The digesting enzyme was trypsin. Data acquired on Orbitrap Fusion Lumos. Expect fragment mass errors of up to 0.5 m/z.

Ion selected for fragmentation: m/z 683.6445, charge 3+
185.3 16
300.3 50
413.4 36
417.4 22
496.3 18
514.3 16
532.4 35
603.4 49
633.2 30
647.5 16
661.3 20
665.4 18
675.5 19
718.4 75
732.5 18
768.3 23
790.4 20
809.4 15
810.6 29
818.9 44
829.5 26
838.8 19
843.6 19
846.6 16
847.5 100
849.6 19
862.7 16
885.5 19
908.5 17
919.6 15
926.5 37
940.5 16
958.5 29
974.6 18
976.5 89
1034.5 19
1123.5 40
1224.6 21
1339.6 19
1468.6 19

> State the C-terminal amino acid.
That is arginine (R).

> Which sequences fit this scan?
{"ALDLPAEDTFEEDADELR": "90%"}

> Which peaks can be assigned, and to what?
m/z 417.4: y3+ +ELR
m/z 532.4: y4+ +D
m/z 603.4: y5+ +A
m/z 718.4: y6+ +D
m/z 847.5: y7+ +E
m/z 976.5: y8+ +E
m/z 1123.5: y9+ +F
m/z 1224.6: y10+ +T
m/z 1339.6: y11+ +D
m/z 1468.6: y12+ +E
m/z 818.9: y14++ +PA
m/z 185.3: b2+ +AL
m/z 300.3: b3+ +D
m/z 413.4: b4+ +L
m/z 926.5: b9+
m/z 514.3: y4-H2O+
m/z 829.5: y7-H2O+
m/z 958.5: y8-H2O+
m/z 908.5: b9-H2O+

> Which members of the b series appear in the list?
b2, b3, b4 and b9.

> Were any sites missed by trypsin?
There are none.

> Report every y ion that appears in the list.
y3, y4, y5, y6, y7, y8, y9, y10, y11, y12 and y14.